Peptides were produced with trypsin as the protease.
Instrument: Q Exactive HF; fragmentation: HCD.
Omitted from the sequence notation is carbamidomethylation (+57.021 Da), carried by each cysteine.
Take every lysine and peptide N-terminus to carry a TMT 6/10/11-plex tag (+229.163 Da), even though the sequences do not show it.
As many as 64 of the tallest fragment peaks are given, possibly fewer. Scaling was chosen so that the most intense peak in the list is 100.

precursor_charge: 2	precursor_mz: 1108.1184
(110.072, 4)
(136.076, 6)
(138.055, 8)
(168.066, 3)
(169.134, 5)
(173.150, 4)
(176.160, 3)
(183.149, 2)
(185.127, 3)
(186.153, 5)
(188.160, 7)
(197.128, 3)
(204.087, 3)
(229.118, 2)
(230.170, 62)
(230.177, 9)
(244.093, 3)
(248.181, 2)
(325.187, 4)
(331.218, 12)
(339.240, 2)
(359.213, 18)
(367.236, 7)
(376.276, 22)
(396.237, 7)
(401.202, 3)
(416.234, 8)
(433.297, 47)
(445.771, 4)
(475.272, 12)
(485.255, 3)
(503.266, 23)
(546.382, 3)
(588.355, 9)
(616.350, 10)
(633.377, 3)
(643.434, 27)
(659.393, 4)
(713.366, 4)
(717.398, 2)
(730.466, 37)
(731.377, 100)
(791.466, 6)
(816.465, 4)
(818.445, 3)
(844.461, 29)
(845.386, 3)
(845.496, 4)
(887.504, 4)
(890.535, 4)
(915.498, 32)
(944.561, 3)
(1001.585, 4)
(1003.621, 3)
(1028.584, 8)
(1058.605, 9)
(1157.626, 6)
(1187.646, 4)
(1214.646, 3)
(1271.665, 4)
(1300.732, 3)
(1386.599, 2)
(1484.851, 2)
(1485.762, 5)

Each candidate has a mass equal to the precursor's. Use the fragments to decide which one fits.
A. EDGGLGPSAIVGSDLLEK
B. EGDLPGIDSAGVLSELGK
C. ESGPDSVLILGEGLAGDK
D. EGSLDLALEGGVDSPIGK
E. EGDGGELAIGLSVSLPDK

Which one? D, EGSLDLALEGGVDSPIGK.

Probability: 0.99
Marked peaks: 376.276 y(1) | 433.297 y(2) | 546.382 y(3) | 643.434 y(4) | 730.466 y(5) | 845.496 y(6) | 944.561 y(7) | 1001.585 y(8) | 1058.605 y(9) | 1187.646 y(10) | 1300.732 y(11) | 1484.851 y(13) | 359.213 b(1) | 416.234 b(2) | 503.266 b(3) | 616.350 b(4) | 731.377 b(5) | 844.461 b(6) | 915.498 b(7) | 1028.584 b(8) | 1157.626 b(9) | 1214.646 b(10) | 1271.665 b(11) | 1485.762 b(13) | 485.255 b(3)-H2O | 713.366 b(5)-H2O | 331.218 a(1) | 475.272 a(3) | 588.355 a(4) | 816.465 a(6) | 887.504 a(7) | 185.127 internal LA | 229.118 internal LD | 244.093 internal EGG | 230.170 tag ion